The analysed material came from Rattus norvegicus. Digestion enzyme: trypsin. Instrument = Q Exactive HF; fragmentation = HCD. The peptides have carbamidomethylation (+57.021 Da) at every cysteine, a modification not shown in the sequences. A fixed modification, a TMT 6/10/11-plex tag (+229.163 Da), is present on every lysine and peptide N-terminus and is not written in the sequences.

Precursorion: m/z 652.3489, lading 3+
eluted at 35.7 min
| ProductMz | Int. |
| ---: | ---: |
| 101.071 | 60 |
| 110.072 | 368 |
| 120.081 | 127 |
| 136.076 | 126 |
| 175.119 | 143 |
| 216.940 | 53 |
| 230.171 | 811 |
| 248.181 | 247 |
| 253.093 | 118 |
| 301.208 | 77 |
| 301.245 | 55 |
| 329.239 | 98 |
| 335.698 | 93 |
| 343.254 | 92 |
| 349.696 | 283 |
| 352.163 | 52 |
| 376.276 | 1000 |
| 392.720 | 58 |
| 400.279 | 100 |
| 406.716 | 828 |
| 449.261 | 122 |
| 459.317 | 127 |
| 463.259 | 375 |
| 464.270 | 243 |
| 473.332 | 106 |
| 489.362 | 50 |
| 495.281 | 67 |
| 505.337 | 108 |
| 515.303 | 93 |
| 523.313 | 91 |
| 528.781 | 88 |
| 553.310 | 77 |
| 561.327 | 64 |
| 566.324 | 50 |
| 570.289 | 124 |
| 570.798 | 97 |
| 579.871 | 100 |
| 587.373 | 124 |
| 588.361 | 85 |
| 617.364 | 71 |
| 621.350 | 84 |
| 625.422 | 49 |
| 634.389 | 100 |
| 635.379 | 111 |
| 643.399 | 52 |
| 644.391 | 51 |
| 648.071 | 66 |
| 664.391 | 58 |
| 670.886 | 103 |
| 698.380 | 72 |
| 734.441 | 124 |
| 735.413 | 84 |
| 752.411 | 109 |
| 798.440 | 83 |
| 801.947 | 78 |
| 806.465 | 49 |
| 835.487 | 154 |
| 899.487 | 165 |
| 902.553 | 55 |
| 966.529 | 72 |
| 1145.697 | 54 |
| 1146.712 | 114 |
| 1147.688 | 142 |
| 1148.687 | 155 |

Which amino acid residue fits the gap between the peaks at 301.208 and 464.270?
The interval measures 163.062 and matches tyrosine (Y), residue mass 163.063.

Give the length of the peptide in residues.
A total of 12 residues.

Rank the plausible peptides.
  AYPHNLMTFQM(ox)K	99%

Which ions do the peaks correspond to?
* 101.07 = imm(Q)
* 110.07 = imm(H)
* 120.08 = imm(F)
* 136.08 = imm(Y)
* 230.17 = whole tag
* 301.21 = b1
* 349.70 = b4 2+
* 376.28 = y1
* 406.72 = b5 2+
* 463.26 = b6 2+
* 464.27 = b2
* 523.31 = y2
* 528.78 = b7 2+
* 561.33 = b3
* 587.37 = y3-CH4SO
* 698.38 = b4
* 734.44 = y4-CH4SO
* 798.44 = y4
* 835.49 = y5-CH4SO
* 899.49 = y5
* 966.53 = y6-CH4SO

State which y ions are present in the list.
y1, y2, y4 and y5.

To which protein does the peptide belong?
Translocating chain-associated membrane protein 1 (Tram1, Q5XI41), residues 155 to 166; it is shared, with other genes numbering 1.